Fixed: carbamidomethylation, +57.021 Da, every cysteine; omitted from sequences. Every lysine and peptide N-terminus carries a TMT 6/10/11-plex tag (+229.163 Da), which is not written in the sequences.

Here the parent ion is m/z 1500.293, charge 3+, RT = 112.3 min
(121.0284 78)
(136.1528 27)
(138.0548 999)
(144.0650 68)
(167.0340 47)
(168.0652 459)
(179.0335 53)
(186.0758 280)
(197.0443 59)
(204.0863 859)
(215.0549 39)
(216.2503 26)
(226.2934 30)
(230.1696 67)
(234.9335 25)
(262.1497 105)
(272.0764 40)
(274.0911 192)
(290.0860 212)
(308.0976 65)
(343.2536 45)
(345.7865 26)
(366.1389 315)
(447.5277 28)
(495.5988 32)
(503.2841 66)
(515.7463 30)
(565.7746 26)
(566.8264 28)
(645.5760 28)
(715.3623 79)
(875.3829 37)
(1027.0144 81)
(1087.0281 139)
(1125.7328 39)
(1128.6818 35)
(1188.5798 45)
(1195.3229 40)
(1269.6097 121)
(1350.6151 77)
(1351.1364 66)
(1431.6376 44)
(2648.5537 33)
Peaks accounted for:
mz,ion
138.0548,HexNAc fragment
144.0650,HexNAc fragment
168.0652,HexNAc-2H2O
186.0758,HexNAc-H2O
204.0863,HexNAc
230.1696,tag ion
262.1497,y2
274.0911,NeuAc-H2O
343.2536,b1
366.1389,HexHexNAc
503.2841,b2
715.3623,b4
875.3829,b5
1188.5798,Y2^2+
1269.6097,Y3^2+
Match: LCPDCPLLAPLNDSR carrying about 2529 Da of N-glycan of unsettled composition (highly likely)
Precursor neutral mass: 4497.857 Da

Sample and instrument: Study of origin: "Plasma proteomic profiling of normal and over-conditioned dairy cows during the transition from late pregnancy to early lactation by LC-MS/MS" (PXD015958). The analysed material came from Bos taurus. The sample: strain: Holstein; material: blood plasma. Cleavage enzyme: trypsin. Analysis was carried out on Q Exactive Plus.